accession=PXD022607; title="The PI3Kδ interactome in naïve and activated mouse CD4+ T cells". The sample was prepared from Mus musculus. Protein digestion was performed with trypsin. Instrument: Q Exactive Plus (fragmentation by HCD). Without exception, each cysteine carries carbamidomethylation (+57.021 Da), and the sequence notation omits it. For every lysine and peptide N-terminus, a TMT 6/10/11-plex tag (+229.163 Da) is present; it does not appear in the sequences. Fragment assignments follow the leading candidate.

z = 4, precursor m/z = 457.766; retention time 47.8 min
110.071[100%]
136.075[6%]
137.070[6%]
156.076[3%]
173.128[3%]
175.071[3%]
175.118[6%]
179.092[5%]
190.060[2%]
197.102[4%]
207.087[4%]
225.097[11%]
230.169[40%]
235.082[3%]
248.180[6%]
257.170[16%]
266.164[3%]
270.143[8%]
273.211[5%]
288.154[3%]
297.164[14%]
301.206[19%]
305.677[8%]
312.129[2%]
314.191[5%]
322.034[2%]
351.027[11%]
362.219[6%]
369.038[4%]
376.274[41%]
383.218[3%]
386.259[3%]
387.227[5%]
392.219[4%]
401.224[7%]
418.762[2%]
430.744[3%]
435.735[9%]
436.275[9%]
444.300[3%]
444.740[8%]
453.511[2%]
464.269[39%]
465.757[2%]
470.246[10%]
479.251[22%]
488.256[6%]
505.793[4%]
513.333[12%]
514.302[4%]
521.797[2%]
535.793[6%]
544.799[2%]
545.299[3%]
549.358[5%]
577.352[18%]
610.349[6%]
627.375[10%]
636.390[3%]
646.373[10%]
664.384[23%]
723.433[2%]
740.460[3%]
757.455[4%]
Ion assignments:
110.071 → H immonium
376.274 → y1
230.169 → intact tag
464.269 → b2
664.384 → b4
479.251 → b7-H2O^2
301.206 → b1
577.352 → b3
257.170 → y2^2
513.333 → y2
225.097 → SH internal
646.373 → b4-H2O
627.375 → y3
435.735 → b6-H2O^2
436.275 → a2
444.740 → b6^2
270.143 → SSL-H2O internal
305.677 → y3-NH3^2
401.224 → b5^2
535.793 → b8-H2O^2
610.349 → y3-NH3
362.219 → y4-NH3^2
488.256 → b7^2
136.075 → Y immonium
273.211 → a1
314.191 → y3^2
549.358 → a3
207.087 → SH-H2O internal
392.219 → b5-H2O^2
514.302 → y7^2
505.793 → y7-NH3^2
197.102 → SH-CO internal
288.154 → SSL internal
636.390 → a4
545.299 → b8^2+i
740.460 → y4
175.071 → SS internal
453.511 → precursor-NH3^4
723.433 → y4-NH3
312.129 → SHS internal
544.799 → b8^2
418.762 → y5-NH3^2
ID: AYISHSSLINHK (confident, 99%)
Modifications: only the fixed ones
Elemental formula: C77[13C]8H136N20[15N]2O22
Cleavages seen: 11 of 11
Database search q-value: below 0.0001
Source protein: Zinc finger protein 62 (Zfp62, Q8C827)
Species: Mus musculus
Order taken from the database: none